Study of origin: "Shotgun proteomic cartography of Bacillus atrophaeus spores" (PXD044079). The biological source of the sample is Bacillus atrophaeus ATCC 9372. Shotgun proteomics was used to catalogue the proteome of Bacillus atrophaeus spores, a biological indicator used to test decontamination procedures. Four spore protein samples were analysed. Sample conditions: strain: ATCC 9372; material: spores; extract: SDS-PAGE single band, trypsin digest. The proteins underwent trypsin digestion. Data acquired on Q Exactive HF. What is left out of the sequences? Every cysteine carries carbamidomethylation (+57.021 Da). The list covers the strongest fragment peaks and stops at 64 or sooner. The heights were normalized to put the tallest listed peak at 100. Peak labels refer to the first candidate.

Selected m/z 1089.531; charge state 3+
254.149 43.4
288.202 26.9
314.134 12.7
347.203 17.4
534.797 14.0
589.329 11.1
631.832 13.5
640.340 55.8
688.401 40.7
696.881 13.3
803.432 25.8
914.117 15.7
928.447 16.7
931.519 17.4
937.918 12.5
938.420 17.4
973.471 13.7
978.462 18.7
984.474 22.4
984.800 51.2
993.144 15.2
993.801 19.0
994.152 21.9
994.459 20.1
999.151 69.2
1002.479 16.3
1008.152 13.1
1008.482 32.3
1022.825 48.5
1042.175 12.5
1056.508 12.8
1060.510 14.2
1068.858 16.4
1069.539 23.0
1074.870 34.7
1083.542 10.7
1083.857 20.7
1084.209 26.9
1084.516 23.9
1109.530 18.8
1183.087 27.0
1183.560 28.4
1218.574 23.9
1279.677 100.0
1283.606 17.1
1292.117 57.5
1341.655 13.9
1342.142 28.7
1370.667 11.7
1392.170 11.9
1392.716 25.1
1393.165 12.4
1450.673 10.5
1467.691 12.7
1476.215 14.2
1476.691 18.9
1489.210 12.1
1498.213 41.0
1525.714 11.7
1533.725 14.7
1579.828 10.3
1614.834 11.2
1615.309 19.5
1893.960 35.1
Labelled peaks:
ion	m/z
y3 +TAR	347.203
y5 +LE	589.329
y6 +V	688.401
y7 +D	803.432
y8 +K	931.519
y9++ +H	534.797
y11 +PN	1279.677
y11++	640.340
y12++ +L	696.881
y19++	1109.530
y21++ +AF	1218.574
y22++ +F	1292.117
y23++ +V	1341.655
y24++ +T	1392.170
y26++ +PD	1498.213
y26+++	999.151
y27++ +A	1533.725
y27+++	1022.825
y28+++ +T	1056.508
y11-NH3++	631.832
y22-NH3++	1283.606
y26-H2O++	1489.210
b3-H2O	254.149
p-H2O+++	1083.542
p-NH3+++	1083.857
int PDT	314.134
Proposed sequence: VTAPDTVFAFSQAESVWLPNHKDVLETAR + a calcium ion in place of two protons (+37.947 Da) (site open)
P(correct): 90%
Observed mass: 3265.571 Da